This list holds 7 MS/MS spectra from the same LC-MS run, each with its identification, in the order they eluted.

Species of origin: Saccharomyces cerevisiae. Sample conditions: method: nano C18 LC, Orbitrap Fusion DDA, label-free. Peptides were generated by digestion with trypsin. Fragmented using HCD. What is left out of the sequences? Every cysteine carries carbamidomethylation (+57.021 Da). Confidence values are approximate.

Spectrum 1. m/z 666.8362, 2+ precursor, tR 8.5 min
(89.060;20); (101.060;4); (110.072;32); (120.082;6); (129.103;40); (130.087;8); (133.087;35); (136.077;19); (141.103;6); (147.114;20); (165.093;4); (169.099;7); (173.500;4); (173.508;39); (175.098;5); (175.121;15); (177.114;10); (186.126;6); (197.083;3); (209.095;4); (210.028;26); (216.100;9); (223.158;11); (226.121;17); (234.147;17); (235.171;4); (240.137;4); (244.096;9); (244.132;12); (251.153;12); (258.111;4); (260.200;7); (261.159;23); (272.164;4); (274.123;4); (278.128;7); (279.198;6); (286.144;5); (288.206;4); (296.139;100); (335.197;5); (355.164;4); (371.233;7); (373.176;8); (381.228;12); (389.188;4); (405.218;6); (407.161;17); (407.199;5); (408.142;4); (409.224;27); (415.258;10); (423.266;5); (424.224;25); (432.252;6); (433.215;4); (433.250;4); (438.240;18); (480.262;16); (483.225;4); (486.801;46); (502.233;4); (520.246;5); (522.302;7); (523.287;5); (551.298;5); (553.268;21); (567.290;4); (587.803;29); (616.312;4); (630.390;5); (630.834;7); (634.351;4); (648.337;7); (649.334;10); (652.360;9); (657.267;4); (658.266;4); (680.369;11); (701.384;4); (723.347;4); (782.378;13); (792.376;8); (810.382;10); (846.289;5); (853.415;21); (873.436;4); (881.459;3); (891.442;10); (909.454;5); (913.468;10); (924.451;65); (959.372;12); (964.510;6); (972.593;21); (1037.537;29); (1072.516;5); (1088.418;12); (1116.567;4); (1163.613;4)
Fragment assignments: y1 +K at 147.114 | y2 +N at 261.159 | y3 +Y at 424.224 | y7 at 782.378 | y8 +A at 853.415 | y9 +A at 924.451 | y10 +I at 1037.537 | y11++ +H at 587.803 | y12++ +G at 616.312 | b3 +TGH at 296.139 | b4 +I at 409.224 | b5 +A at 480.262 | b6 +A at 551.298 | b8 +DG at 723.347 | b9 +S at 810.382 | b10 +V at 909.454 | b11 +Y at 1072.516 | y1-H2O at 129.103 | y1-NH3 at 130.087 | y2-NH3 at 244.132 | y3-NH3 at 407.199 | y6-H2O at 649.334 | b3-H2O at 278.128 | b9-H2O at 792.376 | b10-H2O at 891.442 | a4 at 381.228 | a10 at 881.459 | internal-HI-CO at 223.158 | internal-ADG at 244.096 | internal-HI at 251.153 | internal-AAD at 258.111 | imm(H) at 110.072 | imm(Y) at 136.077
Top candidate: TGHIAADGSVYNK
Certainty: 99%
Explained intensity: 50% | Precursor neutral mass: 1331.658 Da | Order not shown by the fragments: D7-G8

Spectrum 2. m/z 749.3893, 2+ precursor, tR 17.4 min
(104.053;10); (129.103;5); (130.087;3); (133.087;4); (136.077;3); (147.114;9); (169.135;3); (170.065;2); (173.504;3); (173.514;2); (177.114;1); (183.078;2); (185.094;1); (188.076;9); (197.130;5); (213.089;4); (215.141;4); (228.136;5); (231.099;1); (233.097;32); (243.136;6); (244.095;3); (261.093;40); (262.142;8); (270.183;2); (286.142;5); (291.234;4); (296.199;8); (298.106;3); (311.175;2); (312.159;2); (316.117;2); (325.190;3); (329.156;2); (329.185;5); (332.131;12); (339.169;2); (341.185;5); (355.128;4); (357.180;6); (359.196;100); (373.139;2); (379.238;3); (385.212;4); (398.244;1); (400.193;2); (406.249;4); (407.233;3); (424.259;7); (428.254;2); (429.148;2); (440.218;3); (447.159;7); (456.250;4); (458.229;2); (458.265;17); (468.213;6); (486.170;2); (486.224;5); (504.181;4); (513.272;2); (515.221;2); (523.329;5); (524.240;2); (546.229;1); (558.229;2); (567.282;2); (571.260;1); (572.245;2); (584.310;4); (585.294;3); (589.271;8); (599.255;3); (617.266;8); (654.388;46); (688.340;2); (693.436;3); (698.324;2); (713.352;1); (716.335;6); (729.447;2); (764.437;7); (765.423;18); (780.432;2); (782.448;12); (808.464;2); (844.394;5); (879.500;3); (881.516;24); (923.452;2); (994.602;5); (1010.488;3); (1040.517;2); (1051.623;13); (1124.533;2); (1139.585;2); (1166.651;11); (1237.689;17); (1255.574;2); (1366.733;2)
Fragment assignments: y1 +K at 147.114 | y2 +D at 262.142 | y3 +P at 359.196 | y4 +V at 458.265 | y6 +PV at 654.388 | y7 +Q at 782.448 | y8 +V at 881.516 | y9 +L at 994.602 | y10 +G at 1051.623 | y11 +D at 1166.651 | y12 +A at 1237.689 | y13 +E at 1366.733 | b2 +ME at 261.093 | b3 +A at 332.131 | b4 +D at 447.159 | b5 +G at 504.181 | b6 +L at 617.266 | b7 +V at 716.335 | b8 +Q at 844.394 | b10 +PV at 1040.517 | b11 +V at 1139.585 | y1-H2O at 129.103 | y1-NH3 at 130.087 | y3-H2O at 341.185 | y7-H2O at 764.437 | y7-NH3 at 765.423 | b4-H2O at 429.148 | b5-H2O at 486.170 | b6-H2O at 599.255 | b7-H2O at 698.324 | a2 at 233.097 | a6 at 589.271 | a7 at 688.340 | internal-PV-CO at 169.135 | internal-PD-CO at 185.094 | internal-PV at 197.130 | internal-PD at 213.089 | internal-VQ at 228.136 | internal-ADG at 244.095 | internal-GLV at 270.183 | internal-DGL at 286.142 | internal-PVV at 296.199 | internal-EAD-H2O at 298.106 | internal-VPD at 312.159 | internal-EAD at 316.117 | internal-VQP at 325.190 | internal-ADGL at 357.180 | internal-EADG at 373.139 | internal-DGLV at 385.212 | internal-GLVQ at 398.244 | internal-VQPV at 424.259 | imm(M) at 104.053
Top candidate: MEADGLVQPVVPDK
Certainty: 99%
Explained intensity: 79% | Precursor neutral mass: 1496.764 Da | Order not shown by the fragments: P9-V10

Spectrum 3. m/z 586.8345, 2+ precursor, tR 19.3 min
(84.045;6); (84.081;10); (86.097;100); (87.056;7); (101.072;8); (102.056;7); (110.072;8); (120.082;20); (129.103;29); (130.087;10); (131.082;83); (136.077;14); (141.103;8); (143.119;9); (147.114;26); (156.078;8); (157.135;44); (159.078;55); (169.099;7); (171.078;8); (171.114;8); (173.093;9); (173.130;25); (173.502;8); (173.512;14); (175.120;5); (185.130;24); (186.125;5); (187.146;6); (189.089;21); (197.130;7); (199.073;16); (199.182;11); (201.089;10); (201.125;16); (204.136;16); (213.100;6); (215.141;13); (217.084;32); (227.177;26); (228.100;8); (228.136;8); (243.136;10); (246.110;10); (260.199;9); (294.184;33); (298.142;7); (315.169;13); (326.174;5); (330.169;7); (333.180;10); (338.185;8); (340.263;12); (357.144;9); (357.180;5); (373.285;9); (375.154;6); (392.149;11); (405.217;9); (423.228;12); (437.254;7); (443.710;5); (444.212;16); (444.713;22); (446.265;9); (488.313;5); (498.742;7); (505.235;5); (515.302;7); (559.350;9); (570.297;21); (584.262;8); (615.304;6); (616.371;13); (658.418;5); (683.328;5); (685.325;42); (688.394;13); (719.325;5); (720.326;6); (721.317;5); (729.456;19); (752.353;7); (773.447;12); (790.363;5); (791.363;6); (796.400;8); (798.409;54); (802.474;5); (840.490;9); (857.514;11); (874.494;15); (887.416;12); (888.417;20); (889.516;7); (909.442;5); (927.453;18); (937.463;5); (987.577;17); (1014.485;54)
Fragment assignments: y1 +K at 147.114 | y2 +I at 260.199 | y3 +I at 373.285 | y4 +D at 488.313 | y5 +Q at 616.371 | y6 +I at 729.456 | y7 +Q at 857.514 | b2 +ES at 217.084 | b4 +VQ at 444.212 | y1-H2O at 129.103 | y1-NH3 at 130.087 | y7-NH3 at 840.490 | b2-H2O at 199.073 | b3-H2O at 298.142 | a1 at 102.056 | a2 at 189.089 | internal-SVQ at 315.169 | internal-IQD at 357.180 | imm(E-H2O) at 84.045 | imm(K-NH3) at 84.081 | imm(L/I) at 86.097 | imm(Q) at 101.072
Top candidate: ESVQIQDIIK
Certainty: 99%
Explained intensity: 26% | Precursor neutral mass: 1171.654 Da | Order not shown by the fragments: E1-S2

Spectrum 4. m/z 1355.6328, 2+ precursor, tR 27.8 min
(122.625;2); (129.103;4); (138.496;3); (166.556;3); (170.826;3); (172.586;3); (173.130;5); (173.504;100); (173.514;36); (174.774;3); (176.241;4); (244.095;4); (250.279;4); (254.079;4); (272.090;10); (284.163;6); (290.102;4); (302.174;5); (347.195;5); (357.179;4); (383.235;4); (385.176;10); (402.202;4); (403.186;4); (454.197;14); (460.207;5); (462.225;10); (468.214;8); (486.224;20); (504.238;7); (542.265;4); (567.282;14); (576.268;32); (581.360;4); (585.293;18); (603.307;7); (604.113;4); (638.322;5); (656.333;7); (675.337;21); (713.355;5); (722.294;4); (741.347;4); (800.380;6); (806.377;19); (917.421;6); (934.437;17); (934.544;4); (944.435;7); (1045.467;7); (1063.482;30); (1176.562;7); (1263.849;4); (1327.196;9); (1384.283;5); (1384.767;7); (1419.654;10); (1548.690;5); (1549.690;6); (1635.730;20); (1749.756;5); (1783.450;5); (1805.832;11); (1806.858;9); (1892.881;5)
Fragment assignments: y3 +AEK at 347.195 | y4 +D at 462.225 | y5 +N at 576.268 | y6 +V at 675.337 | y7 +M at 806.377 | y8 +Q at 934.437 | y9 +E at 1063.482 | y10 +I at 1176.562 | y12 +NE at 1419.654 | y13 +E at 1548.690 | y14 +S at 1635.730 | y16 +GL at 1805.832 | y17 +S at 1892.881 | b3 +DSS at 290.102 | b4 +I at 403.186 | b5 +T at 504.238 | b6 +V at 603.307 | y1-H2O at 129.103 | y8-NH3 at 917.421 | y9-H2O at 1045.467 | b3-H2O at 272.090 | b4-H2O at 385.176 | b5-H2O at 486.224 | b6-H2O at 585.293 | b7-H2O at 656.333 | b8-H2O at 713.355 | b9-H2O at 800.380 | b11-H2O at 944.435 | internal-EN at 244.095 | internal-SIT-H2O at 284.163 | internal-SIT at 302.174 | internal-NEI at 357.179 | y13 iso1 at 1549.690
Top candidate: DSSITVAGSSGLSENEIEQMVNDAEK
Certainty: 99%
Explained intensity: 54% | Precursor neutral mass: 2709.251 Da | Order not shown by the fragments: D1-S3, A7-S9, G11-L12, N15-E16, A24-K26

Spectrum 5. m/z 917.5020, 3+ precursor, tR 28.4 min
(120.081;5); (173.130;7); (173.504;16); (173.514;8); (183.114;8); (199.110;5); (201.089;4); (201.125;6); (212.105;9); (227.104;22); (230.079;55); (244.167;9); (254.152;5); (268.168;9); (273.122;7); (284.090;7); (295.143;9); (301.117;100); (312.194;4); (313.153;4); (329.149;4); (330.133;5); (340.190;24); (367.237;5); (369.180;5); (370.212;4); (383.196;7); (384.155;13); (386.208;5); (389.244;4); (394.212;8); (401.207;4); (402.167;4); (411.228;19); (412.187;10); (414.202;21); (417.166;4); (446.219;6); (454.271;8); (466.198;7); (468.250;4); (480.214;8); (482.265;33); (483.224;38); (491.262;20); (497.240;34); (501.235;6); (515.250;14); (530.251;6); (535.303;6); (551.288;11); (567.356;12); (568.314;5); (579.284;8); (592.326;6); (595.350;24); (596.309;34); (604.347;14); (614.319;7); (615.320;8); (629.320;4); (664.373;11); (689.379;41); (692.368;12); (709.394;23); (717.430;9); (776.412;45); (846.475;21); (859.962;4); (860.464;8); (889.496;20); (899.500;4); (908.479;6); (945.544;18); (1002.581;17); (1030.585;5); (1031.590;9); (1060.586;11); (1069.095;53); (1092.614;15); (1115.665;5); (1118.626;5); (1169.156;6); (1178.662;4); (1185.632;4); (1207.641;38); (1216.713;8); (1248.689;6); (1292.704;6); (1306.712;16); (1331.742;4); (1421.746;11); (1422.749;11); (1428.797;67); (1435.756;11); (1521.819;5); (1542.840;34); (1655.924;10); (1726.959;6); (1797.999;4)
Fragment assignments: y2 +PK at 244.167 | y5 +PGH at 535.303 | y6 +G at 592.326 | y7 +P at 689.379 | y8 +S at 776.412 | y9 +I at 889.496 | y10 +L at 1002.581 | y11 +L at 1115.665 | y12 +T at 1216.713 | y13 +D at 1331.742 | y14 +P at 1428.797 | y15 +N at 1542.840 | y16 +L at 1655.924 | y17 +A at 1726.959 | y18 +A at 1797.999 | y18++ at 899.500 | y21++ +PEI at 1069.095 | y22++ +V at 1118.626 | y23++ +T at 1169.156 | b2 +ND at 230.079 | b3 +A at 301.117 | b4 +I at 414.202 | b5 +T at 515.250 | b6 +V at 614.319 | y21-NH3++ at 1060.586 | b3-NH3 at 284.090 | b5-H2O at 497.240 | b6-H2O at 596.309 | a3 at 273.122 | a4 at 386.208 | internal-TV-CO at 173.130 | internal-TV-H2O at 183.114 | internal-PE-CO at 199.110 | internal-TV at 201.125 | internal-NP at 212.105 | internal-PE at 227.104 | internal-PEI at 340.190 | internal-AALN at 370.212 | internal-DAIT at 401.207 | internal-PEIA at 411.228 | internal-PGPGH at 446.219 | internal-PEIAA at 482.265 | internal-PEIAAL at 595.350
Top candidate: NDAITVPEIAALNPDTLLISPGPGHPK
Certainty: 99%
Explained intensity: 60% | Precursor neutral mass: 2749.484 Da | Order not shown by the fragments: N1-D2, P7-I9, P23-H25, P26-K27

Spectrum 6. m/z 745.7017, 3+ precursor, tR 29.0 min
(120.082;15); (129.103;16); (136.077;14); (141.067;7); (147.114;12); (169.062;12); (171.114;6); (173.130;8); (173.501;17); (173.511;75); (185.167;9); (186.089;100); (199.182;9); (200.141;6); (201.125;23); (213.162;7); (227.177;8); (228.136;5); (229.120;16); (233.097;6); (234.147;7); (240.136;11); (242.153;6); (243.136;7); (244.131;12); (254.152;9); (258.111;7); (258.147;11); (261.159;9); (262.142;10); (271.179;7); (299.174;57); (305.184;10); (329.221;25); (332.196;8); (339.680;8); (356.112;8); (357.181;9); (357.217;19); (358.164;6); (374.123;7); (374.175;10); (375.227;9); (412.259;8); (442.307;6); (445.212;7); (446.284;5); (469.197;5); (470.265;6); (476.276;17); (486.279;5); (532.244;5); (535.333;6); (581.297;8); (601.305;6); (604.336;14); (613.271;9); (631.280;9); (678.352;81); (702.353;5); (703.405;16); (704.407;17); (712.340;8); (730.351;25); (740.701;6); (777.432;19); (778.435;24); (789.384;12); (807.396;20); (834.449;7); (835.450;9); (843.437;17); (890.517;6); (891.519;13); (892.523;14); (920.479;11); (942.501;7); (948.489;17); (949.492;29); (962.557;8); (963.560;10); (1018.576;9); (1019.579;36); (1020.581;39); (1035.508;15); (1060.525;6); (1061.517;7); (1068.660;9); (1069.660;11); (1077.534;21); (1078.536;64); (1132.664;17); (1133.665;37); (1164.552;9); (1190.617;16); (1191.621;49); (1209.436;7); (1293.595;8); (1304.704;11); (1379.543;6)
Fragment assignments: y1 +K at 147.114 | y2 +S at 234.147 | y3 +A at 305.184 | y5 +FE at 581.297 | y6 +P at 678.352 | y6++ at 339.680 | y7 +E at 807.396 | y8 +L at 920.479 | y9 +D at 1035.508 | y10 +E at 1164.552 | y11 +E at 1293.595 | b3 +EMI at 374.175 | b5 +QE at 631.280 | b6 +V at 730.351 | b7 +I at 843.437 | b8 +V at 942.501 | y1-H2O at 129.103 | y7-H2O at 789.384 | b5-H2O at 613.271 | b6-H2O at 712.340 | a2 at 233.097 | a6 at 702.353 | internal-EED-H2O at 356.112 | internal-QEV at 357.181 | internal-VEE at 358.164 | internal-EED at 374.123 | internal-PFEA at 445.212 | internal-IQEV at 470.265 | internal-PFEAS at 532.244 | imm(F) at 120.082
Top candidate: EMIQEVIVEEDLEPFEASK
Certainty: 99%
Explained intensity: 25% | Precursor neutral mass: 2234.083 Da | Order not shown by the fragments: E1-I3, Q4-E5, F15-E16
Another precursor seems to contribute: ANILENMVQTLDK, charge 2, m/z 744.90; its peaks: b2 at 186.089 | y2 at 262.142 | b3 at 299.174 | y3 at 375.227 | b4 at 412.259 | y4 at 476.276 | y5 at 604.336 | y6 at 703.405 | y7 at 834.449 | y8 at 948.489 | y9 at 1077.534 | y10 at 1190.617

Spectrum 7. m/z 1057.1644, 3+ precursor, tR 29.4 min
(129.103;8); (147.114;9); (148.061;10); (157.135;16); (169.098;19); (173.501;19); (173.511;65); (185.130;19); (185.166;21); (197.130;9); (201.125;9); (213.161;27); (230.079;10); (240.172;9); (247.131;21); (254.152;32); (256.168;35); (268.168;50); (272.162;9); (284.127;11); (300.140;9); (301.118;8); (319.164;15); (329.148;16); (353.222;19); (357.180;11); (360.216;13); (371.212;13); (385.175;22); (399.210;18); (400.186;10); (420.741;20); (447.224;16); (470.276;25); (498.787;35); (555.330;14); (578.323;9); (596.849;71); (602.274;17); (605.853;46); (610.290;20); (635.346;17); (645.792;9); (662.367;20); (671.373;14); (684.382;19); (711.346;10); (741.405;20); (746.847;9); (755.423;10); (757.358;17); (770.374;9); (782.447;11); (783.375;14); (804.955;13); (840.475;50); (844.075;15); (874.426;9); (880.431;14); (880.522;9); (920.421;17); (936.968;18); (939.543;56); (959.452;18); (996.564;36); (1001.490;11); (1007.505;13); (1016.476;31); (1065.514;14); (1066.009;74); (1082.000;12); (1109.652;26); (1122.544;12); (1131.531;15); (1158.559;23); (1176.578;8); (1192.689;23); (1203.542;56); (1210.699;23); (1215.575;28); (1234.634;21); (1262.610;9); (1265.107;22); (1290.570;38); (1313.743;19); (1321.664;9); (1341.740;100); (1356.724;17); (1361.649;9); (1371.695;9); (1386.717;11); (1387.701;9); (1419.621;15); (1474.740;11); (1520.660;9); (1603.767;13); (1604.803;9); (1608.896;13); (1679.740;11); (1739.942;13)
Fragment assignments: y1 +K at 147.114 | y3 +DG at 319.164 | y4 +Q at 447.224 | y5 +Y at 610.290 | y6 +F at 757.358 | y7 +Y at 920.421 | y10 +PGE at 1203.542 | y10++ at 602.274 | y11 +S at 1290.570 | y11++ at 645.792 | y12 +E at 1419.621 | y13 +T at 1520.660 | b2 +AL at 185.130 | b3 +A at 256.168 | b13 at 1176.578 | y1-H2O at 129.103 | b9-H2O at 782.447 | a2 at 157.135
Top candidate: ALALGSSTVMMGGMLAGTTESPGEYFYQDGK
Certainty: 90%
Explained intensity: 17% | Precursor neutral mass: 3168.471 Da | Order not shown by the fragments: A1-L2, L4-G13, M14-T18, P22-E24, D29-G30